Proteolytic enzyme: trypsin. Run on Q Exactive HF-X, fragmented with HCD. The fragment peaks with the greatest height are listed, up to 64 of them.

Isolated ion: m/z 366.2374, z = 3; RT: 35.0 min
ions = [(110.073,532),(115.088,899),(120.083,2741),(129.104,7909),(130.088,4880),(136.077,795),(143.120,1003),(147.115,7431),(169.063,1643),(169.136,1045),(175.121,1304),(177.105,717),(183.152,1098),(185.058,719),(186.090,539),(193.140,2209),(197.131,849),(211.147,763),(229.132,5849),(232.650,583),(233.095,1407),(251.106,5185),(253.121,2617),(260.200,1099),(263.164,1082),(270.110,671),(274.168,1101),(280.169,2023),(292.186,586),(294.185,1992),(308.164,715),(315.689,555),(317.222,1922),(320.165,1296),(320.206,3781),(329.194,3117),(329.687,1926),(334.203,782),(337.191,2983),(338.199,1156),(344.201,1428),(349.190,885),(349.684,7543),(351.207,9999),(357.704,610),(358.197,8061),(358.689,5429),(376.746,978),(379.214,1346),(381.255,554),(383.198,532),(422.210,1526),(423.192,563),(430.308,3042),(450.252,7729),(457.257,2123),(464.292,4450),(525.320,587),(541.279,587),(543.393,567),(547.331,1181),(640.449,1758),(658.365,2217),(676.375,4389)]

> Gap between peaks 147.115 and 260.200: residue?
The residue matching the gap of 113.085 is leucine or isoleucine (L/I), residue mass 113.084.

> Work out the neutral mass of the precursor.
Taking the proton mass 1.00728 off the m/z and then multiplying by 3 gives 1095.690 Da.

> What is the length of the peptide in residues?
It contains 10 residues.

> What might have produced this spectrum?
GKRDPLLGLK, almost certain, 99%

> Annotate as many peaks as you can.
y1-H2O	129.10
y1-NH3	130.09
y1	147.12
b4^2+	229.13
y2	260.20
y3	317.22
b6^2+	334.20
y4	430.31
b4	457.26
y5	543.39
y6	640.45

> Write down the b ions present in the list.
b4 and b6.

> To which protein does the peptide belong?
DNA-directed RNA polymerase subunit beta' (rpoC, A0A2R7ZTM7, Carnobacterium divergens), residues 1154 to 1163; the same sequence is also encoded elsewhere (other genes: 1).